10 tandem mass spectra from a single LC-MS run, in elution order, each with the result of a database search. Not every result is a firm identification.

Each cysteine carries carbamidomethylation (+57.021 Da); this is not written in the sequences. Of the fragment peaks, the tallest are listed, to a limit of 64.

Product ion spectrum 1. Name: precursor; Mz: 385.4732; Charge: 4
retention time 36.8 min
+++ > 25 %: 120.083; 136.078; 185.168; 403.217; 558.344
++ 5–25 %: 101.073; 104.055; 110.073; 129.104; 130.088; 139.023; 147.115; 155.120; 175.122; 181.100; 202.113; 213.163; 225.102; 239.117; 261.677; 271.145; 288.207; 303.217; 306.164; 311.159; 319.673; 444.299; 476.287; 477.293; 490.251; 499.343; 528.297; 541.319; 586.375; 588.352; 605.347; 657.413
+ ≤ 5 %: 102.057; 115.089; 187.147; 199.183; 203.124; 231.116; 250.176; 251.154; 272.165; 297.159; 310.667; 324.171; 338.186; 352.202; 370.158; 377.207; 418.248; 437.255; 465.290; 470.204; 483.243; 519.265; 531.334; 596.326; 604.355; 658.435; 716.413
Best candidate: VMTHLIQQGLDRK
Estimated probability: 99%
Alternative assignments: none close
Molecular formula: C66H115N21O19S; Share of listed intensity explained: 14%
Annotation: 101.073 -> Q immonium; 104.055 -> M immonium; 110.073 -> H immonium; 129.104 -> y1-H2O; 130.088 -> y1-NH3; 147.115 -> y1; 203.124 -> a2; 231.116 -> b2; 303.217 -> y2; 418.248 -> y3; 531.334 -> y4; 588.352 -> y5; 604.355 -> y10²⁺; 716.413 -> y6

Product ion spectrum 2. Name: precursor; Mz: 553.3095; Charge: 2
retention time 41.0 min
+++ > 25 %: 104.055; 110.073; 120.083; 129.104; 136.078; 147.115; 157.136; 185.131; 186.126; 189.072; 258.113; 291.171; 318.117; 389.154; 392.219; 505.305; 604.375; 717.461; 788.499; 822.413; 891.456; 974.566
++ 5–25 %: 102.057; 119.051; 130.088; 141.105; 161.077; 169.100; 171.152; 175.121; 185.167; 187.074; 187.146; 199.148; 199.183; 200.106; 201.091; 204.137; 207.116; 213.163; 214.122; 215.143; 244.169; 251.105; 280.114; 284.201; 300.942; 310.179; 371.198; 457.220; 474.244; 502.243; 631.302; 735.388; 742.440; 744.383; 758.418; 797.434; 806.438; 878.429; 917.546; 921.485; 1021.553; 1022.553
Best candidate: MGEAIVITSGK
Estimated probability: 99%
Alternative assignments: none close
Molecular formula: C47H84N12O16S; Share of listed intensity explained: 66%
Annotation: 102.057 -> E immonium; 104.055 -> M immonium; 129.104 -> y1-H2O; 130.088 -> y1-NH3; 147.115 -> y1; 157.136 -> internal-AI-CO; 161.077 -> a2; 185.131 -> internal-AI; 185.167 -> internal-IV-CO; 186.126 -> y2-H2O; 187.074 -> internal-GE; 187.146 -> internal-IT-CO; 189.072 -> b2; 201.091 -> internal-EA; 204.137 -> y2; 213.163 -> internal-IV; 215.143 -> internal-IT; 258.113 -> internal-GEA; 284.201 -> internal-AIV; 291.171 -> y3; 318.117 -> b3; 371.198 -> internal-GEAI; 389.154 -> b4; 392.219 -> y4; 474.244 -> a5; 502.243 -> b5; 505.305 -> y5; 604.375 -> y6; 717.461 -> y7; 788.499 -> y8; 797.434 -> b8-H2O; 917.546 -> y9; 974.566 -> y10

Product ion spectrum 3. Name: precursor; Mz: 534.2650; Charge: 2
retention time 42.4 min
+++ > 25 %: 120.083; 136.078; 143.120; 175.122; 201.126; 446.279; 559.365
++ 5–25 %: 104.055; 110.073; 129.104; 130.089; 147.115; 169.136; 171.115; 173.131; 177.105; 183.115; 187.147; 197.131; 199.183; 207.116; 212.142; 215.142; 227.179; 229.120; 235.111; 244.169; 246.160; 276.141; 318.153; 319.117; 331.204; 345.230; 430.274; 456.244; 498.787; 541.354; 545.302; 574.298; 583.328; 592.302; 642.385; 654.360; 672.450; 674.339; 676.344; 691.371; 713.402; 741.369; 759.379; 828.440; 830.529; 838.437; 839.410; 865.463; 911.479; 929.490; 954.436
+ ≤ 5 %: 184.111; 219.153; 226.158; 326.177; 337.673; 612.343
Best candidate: IDYMDVSPK
Estimated probability: 50%
Alternative assignments: LDYMDVSPK [50%]
I/L variants: identical fragment masses.
Annotation, assuming the first: 104.055 -> M immonium; 129.104 -> y1-H2O; 130.089 -> y1-NH3; 136.078 -> Y immonium; 147.115 -> y1; 201.126 -> a2; 226.158 -> y2-H2O; 229.120 -> b2; 244.169 -> y2; 331.204 -> y3; 430.274 -> y4; 545.302 -> y5; 676.344 -> y6; 839.410 -> y7; 954.436 -> y8

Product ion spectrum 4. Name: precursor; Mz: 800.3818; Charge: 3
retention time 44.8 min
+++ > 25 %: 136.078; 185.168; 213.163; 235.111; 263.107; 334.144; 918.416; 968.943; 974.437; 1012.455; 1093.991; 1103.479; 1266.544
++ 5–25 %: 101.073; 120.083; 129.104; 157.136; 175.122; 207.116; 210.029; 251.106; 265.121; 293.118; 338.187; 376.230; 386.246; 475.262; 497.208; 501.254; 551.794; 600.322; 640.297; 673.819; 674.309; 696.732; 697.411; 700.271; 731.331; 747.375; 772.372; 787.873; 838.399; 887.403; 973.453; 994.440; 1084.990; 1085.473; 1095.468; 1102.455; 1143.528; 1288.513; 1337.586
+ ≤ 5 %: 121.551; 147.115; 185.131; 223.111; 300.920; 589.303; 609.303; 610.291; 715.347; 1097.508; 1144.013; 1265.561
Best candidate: LVYSTCTIDEDENRNVWER
Estimated probability: 99%
Alternative assignments: none close
Molecular formula: C101H155N29O37S; Share of listed intensity explained: 47%
Annotation: 136.078 -> Y immonium; 175.122 -> y1; 185.168 -> a2; 213.163 -> b2; 223.111 -> internal-YS-CO; 251.106 -> internal-YS; 376.230 -> b3; 609.303 -> y9²⁺; 673.819 -> y10²⁺; 731.331 -> y11²⁺; 787.873 -> y12²⁺; 838.399 -> y13²⁺; 918.416 -> y14²⁺; 968.943 -> y15²⁺; 1012.455 -> y16²⁺; 1084.990 -> y17-H2O²⁺; 1085.473 -> y17-NH3²⁺; 1093.991 -> y17²⁺; 1143.528 -> y18²⁺
Another precursor seems to contribute: DFAYESNGDVYYR [z=2] - 263.107 -> b2; 334.144 -> b3; 338.187 -> y2; 497.208 -> b4; 501.254 -> y3; 600.322 -> y4; 715.347 -> y5; 772.372 -> y6; 973.453 -> y8; 1265.561 -> y10

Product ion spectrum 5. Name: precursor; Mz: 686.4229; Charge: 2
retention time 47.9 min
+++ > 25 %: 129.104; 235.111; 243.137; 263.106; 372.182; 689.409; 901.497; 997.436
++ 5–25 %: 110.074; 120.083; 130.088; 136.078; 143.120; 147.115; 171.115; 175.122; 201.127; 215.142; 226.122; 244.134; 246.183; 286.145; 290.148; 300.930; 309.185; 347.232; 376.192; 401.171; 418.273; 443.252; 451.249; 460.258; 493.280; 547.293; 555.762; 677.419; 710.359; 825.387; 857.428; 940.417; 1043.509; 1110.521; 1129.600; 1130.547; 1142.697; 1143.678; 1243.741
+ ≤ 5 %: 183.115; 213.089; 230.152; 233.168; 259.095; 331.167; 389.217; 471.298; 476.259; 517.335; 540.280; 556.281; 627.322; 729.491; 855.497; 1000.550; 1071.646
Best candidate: KTAGIGDIVVATVK
Estimated probability: 90%
Alternative assignments: none close
Molecular formula: C61H110N16O19; Share of listed intensity explained: 16%
Annotation: 129.104 -> y1-H2O; 130.088 -> y1-NH3; 147.115 -> y1; 230.152 -> b2; 246.183 -> y2; 347.232 -> y3; 418.273 -> y4; 471.298 -> b5; 517.335 -> y5; 677.419 -> precursor-H2O²⁺; 729.491 -> y7; 855.497 -> b9; 1071.646 -> y11; 1142.697 -> y12; 1243.741 -> y13
Another precursor seems to contribute: DFLGDDYSAVDR [z=2] - 175.122 -> y1; 263.106 -> b2; 290.148 -> y2; 376.192 -> b3; 389.217 -> y3; 460.258 -> y4; 547.293 -> y5; 825.387 -> y7; 997.436 -> y9; 1110.521 -> y10

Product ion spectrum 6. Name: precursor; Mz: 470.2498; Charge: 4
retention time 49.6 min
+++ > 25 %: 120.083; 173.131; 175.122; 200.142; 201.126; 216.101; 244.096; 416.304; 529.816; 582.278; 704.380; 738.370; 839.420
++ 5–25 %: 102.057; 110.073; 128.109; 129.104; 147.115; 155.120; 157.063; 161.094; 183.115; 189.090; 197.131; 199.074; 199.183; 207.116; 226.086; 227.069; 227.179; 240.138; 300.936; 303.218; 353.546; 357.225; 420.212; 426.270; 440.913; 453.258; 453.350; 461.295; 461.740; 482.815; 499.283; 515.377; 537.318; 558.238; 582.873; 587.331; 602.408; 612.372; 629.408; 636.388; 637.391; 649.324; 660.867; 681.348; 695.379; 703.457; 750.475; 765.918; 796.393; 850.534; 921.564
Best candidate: NENISFDHAFTSVLKR
Estimated probability: 99%
Alternative assignments: none close
Molecular formula: C83H128N24O26; Share of listed intensity explained: 42%
Annotation: 102.057 -> E immonium; 110.073 -> H immonium; 120.083 -> F immonium; 175.122 -> y1; 200.142 -> y3-NH3²⁺; 216.101 -> a2; 226.086 -> b2-H2O; 227.069 -> b2-NH3; 244.096 -> b2; 303.218 -> y2; 353.546 -> y9³⁺; 416.304 -> y3; 440.913 -> y11³⁺; 515.377 -> y4; 529.816 -> y9²⁺; 587.331 -> y10²⁺; 602.408 -> y5; 660.867 -> y11²⁺; 695.379 -> y12-H2O²⁺; 703.457 -> y6; 704.380 -> y12²⁺; 850.534 -> y7; 921.564 -> y8
Another precursor seems to contribute: RGVWIFGTDASAK [z=3] - 147.115 -> y1; 499.283 -> b4; 612.372 -> b5; 649.324 -> y7; 796.393 -> y8

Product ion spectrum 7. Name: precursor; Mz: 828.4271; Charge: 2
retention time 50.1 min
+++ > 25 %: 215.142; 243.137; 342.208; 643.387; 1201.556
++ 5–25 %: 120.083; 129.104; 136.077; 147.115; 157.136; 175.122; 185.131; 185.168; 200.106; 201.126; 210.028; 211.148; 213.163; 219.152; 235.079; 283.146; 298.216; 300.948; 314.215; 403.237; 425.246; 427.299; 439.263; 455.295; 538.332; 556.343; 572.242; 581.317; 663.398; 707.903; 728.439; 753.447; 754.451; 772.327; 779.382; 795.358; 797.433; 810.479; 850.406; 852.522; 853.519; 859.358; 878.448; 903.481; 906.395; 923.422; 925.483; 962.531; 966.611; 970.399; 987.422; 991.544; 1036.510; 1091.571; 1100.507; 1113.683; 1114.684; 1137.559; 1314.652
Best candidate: IEVITIQSAEDM(ox)YK
Estimated probability: 99%
Alternative assignments: none close
Molecular formula: C72H118N16O26S; Share of listed intensity explained: 54%
Annotation: 129.104 -> y1-H2O; 136.077 -> Y immonium; 147.115 -> y1; 185.168 -> internal-VI-CO; 213.163 -> internal-VI; 215.142 -> a2; 243.137 -> b2; 314.215 -> a3; 342.208 -> b3; 427.299 -> a4; 455.295 -> b4; 538.332 -> b5-H2O; 556.343 -> b5; 572.242 -> y4; 772.327 -> y6; 795.358 -> y7-CH4SO; 859.358 -> y7; 923.422 -> y8-CH4SO; 970.399 -> y8-NH3; 987.422 -> y8; 1036.510 -> y9-CH4SO; 1100.507 -> y9; 1137.559 -> y10-CH4SO; 1201.556 -> y10; 1314.652 -> y11

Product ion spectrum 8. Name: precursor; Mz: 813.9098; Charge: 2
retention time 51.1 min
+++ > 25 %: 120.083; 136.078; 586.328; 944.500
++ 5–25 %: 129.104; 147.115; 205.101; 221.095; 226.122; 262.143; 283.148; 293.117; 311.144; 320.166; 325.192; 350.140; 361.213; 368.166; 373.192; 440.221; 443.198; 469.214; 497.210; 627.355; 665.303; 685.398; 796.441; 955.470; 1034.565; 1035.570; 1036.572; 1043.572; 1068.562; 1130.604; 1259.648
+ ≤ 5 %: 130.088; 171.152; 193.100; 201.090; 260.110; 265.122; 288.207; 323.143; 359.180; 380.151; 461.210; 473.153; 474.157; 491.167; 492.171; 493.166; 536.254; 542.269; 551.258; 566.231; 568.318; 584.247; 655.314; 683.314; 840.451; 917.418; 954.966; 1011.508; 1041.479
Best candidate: FGYESVMQVPQVDK
Estimated probability: 99%
Alternative assignments: none close
Molecular formula: C73H111N17O23S; Share of listed intensity explained: 74%
Annotation: 120.083 -> F immonium; 129.104 -> y1-H2O; 130.088 -> y1-NH3; 136.078 -> Y immonium; 147.115 -> y1; 193.100 -> internal-GY-CO; 205.101 -> b2; 221.095 -> internal-GY; 226.122 -> internal-PQ; 260.110 -> internal-MQ; 262.143 -> y2; 265.122 -> internal-YE-CO; 293.117 -> internal-YE; 325.192 -> internal-QVP; 350.140 -> internal-GYE; 359.180 -> internal-VMQ; 361.213 -> y3; 368.166 -> b3; 380.151 -> internal-YES; 440.221 -> internal-PQVD; 469.214 -> a4; 497.210 -> b4; 566.231 -> b5-H2O; 568.318 -> y5-H2O; 584.247 -> b5; 586.328 -> y5; 655.314 -> a6; 665.303 -> b6-H2O; 683.314 -> b6; 685.398 -> y6; 944.500 -> y8; 1041.479 -> b9; 1043.572 -> y9; 1130.604 -> y10; 1259.648 -> y11

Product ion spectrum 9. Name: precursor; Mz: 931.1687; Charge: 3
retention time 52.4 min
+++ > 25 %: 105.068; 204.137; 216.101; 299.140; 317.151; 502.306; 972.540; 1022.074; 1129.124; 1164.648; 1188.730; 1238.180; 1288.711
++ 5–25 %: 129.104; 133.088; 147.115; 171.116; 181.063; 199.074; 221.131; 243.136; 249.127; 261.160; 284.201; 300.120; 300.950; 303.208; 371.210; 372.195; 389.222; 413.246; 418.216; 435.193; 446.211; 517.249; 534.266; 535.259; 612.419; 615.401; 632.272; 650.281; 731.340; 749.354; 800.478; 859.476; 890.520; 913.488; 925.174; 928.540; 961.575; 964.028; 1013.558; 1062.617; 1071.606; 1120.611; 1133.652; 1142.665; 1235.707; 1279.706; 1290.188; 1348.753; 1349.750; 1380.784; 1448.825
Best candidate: SQTFADVVGQQHITHTLQNAILQNK
Estimated probability: 99%
Alternative assignments: none close
Molecular formula: C121H195N37O39; Share of listed intensity explained: 68%
Annotation: 129.104 -> y1-H2O; 147.115 -> y1; 199.074 -> b2-NH3; 216.101 -> b2; 221.131 -> internal-TF-CO; 249.127 -> internal-TF; 261.160 -> y2; 299.140 -> b3-H2O; 300.120 -> b3-NH3; 317.151 -> b3; 371.210 -> y3-H2O; 372.195 -> y3-NH3; 389.222 -> y3; 435.193 -> internal-TFAD; 446.211 -> b4-H2O; 502.306 -> y4; 517.249 -> b5-H2O; 535.259 -> b5; 632.272 -> b6-H2O; 650.281 -> b6; 731.340 -> b7-H2O; 749.354 -> b7; 800.478 -> y7; 859.476 -> y23³⁺; 925.174 -> precursor-H2O³⁺; 928.540 -> y8; 964.028 -> y17-NH3²⁺; 972.540 -> y17²⁺; 1013.558 -> y18-NH3²⁺; 1022.074 -> y18²⁺; 1071.606 -> y19²⁺; 1120.611 -> y20-NH3²⁺; 1129.124 -> y20²⁺; 1142.665 -> y10; 1164.648 -> y21²⁺; 1238.180 -> y22²⁺; 1288.711 -> y23²⁺; 1380.784 -> y12
Another precursor seems to contribute: VAIEVNTATANYPVLVGK [z=2] - 171.116 -> b2; 204.137 -> y2; 284.201 -> b3; 303.208 -> y3; 413.246 -> b4; 612.419 -> y6

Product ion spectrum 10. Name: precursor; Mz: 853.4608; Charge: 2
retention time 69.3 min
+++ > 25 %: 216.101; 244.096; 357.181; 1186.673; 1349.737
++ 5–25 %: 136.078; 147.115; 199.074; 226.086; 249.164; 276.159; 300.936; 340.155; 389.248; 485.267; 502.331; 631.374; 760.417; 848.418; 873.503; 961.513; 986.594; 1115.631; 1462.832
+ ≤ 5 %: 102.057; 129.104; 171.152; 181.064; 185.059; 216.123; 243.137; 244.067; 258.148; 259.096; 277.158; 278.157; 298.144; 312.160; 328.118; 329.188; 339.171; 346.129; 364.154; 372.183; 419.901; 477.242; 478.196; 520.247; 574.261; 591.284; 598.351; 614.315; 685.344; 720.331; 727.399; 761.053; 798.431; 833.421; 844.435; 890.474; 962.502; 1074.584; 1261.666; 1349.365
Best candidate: NEIYAELIEELLEK
Estimated probability: 99%
Alternative assignments: none close
Molecular formula: C77H124N16O27; Share of listed intensity explained: 83%
Annotation: 102.057 -> E immonium; 129.104 -> y1-H2O; 136.078 -> Y immonium; 147.115 -> y1; 216.101 -> a2; 226.086 -> b2-H2O; 243.137 -> internal-EI; 244.096 -> b2; 249.164 -> internal-IY-CO; 258.148 -> y2-H2O; 259.096 -> internal-EE; 276.159 -> y2; 277.158 -> internal-IY; 329.188 -> a3; 339.171 -> b3-H2O; 340.155 -> b3-NH3; 357.181 -> b3; 364.154 -> internal-YAE; 372.183 -> internal-IEE; 389.248 -> y3; 477.242 -> internal-EIYA; 485.267 -> internal-ELIE; 502.331 -> y4; 520.247 -> b4; 574.261 -> b5-NH3; 591.284 -> b5; 631.374 -> y5; 720.331 -> b6; 760.417 -> y6; 833.421 -> b7; 873.503 -> y7; 986.594 -> y8; 1115.631 -> y9; 1186.673 -> y10; 1349.737 -> y11; 1462.832 -> y12

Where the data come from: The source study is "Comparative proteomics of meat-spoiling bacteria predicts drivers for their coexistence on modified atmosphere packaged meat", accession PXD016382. Experimental condition: material: bacterial cells; medium: meat simulation medium; time: exponential growth phase. The proteins had been digested by trypsin. Acquired on Q Exactive HF-X with HCD.